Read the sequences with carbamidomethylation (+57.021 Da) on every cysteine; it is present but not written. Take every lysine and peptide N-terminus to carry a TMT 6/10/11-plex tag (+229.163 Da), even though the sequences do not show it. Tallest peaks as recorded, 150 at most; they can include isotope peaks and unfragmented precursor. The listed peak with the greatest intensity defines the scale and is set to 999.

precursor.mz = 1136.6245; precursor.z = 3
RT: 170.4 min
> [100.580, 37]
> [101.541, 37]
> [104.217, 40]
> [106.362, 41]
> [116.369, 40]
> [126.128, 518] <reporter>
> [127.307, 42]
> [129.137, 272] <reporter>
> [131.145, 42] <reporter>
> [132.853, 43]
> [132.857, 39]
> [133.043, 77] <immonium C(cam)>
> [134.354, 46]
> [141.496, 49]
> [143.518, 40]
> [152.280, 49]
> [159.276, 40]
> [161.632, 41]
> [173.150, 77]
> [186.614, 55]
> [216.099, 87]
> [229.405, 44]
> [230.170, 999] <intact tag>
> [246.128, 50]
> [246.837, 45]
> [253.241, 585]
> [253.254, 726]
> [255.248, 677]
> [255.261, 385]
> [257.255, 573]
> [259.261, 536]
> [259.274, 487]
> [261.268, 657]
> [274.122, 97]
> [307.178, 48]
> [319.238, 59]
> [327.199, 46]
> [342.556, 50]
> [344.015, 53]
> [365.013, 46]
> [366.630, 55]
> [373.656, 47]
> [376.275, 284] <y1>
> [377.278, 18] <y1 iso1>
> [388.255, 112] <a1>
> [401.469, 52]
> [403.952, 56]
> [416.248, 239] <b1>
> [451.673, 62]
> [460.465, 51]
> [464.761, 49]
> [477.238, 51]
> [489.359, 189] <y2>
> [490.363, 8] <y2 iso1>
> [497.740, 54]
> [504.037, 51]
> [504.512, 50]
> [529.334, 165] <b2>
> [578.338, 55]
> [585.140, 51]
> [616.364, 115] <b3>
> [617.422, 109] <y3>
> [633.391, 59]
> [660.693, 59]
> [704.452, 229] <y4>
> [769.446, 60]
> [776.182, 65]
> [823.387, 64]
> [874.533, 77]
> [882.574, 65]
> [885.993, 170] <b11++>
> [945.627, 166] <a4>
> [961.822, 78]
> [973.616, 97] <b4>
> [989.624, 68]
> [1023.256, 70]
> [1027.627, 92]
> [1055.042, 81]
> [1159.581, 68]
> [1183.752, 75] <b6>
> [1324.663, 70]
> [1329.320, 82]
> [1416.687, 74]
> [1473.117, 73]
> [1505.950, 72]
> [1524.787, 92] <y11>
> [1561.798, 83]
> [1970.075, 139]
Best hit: WLSKPISQQEDIFDGDLCLSQIK
Confidence: 0.99
Calculated mass: 3406.8415 Da
Precursor mass error: +3.0 ppm
Share of listed intensity explained: 33%
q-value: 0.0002
Protein match: AB hydrolase-1 domain-containing protein (MGAL_10B034097, A0A8B6CGV0)
Taxon: Mytilus galloprovincialis
Measured neutral mass: 3406.852 Da
Residues whose order the peaks leave open: P5-I6, S7-D11, F13-L19

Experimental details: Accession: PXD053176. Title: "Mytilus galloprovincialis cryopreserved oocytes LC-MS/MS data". Source species: Mytilus galloprovincialis. Recorded for this sample: material: oocytes; multiplexed conditions: seawater control, DMSO 1.5 M, ethylene glycol 1.5 M, each cryoprotectant with flash freezing or monitored slow freezing; fraction: 7. The protease here was trypsin. MS used: LTQ Orbitrap Elite.